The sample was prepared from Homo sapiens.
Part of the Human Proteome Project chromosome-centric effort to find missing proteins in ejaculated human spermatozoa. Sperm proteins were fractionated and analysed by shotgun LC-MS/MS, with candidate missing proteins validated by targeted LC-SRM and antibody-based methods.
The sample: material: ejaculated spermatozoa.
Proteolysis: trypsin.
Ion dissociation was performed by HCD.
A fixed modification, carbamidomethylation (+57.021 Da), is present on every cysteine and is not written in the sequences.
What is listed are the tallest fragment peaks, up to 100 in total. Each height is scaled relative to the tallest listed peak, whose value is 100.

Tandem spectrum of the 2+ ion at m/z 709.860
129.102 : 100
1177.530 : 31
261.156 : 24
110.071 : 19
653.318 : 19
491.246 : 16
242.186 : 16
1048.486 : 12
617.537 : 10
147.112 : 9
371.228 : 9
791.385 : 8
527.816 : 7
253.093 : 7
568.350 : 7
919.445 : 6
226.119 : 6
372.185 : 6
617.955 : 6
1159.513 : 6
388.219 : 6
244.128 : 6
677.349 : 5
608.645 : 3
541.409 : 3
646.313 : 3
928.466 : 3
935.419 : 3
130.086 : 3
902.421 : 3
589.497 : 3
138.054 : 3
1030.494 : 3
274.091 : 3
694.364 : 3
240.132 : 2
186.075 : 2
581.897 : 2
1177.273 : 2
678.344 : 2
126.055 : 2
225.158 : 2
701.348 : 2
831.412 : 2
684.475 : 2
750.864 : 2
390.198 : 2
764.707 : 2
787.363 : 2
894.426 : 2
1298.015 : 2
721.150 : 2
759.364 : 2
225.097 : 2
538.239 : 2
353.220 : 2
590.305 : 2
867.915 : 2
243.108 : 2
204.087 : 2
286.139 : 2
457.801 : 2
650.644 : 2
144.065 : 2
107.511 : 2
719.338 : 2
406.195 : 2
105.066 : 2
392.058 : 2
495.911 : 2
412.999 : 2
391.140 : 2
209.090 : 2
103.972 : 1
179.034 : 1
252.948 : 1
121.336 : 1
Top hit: LKEEQNSVTENK [confident]
PTMs: none
Intensity explained: 65%
Backbone bonds with an ion: 11 of 11
Source protein: Uncharacterized protein C19orf18 (C19orf18, Q8NEA5)
Position in protein: 191-202
Assigned peaks:
y1-H2O	129.102
y10	1177.530
y2	261.156
y11^2+	653.318
y4	491.246
b2	242.186
y9	1048.486
y1	147.112
b3	371.228
y7	791.385
y8	919.445
y3-H2O	372.185
y10-H2O	1159.513
y2-NH3	244.128
y6	677.349
b8	928.466
y1-NH3	130.086
y8-NH3	902.421
b2-NH3	225.158
prec-NH3^2+	701.348
y3	390.198
b3-H2O	353.220
y5	590.305
int(QN)	243.108
b7-H2O^2+	406.195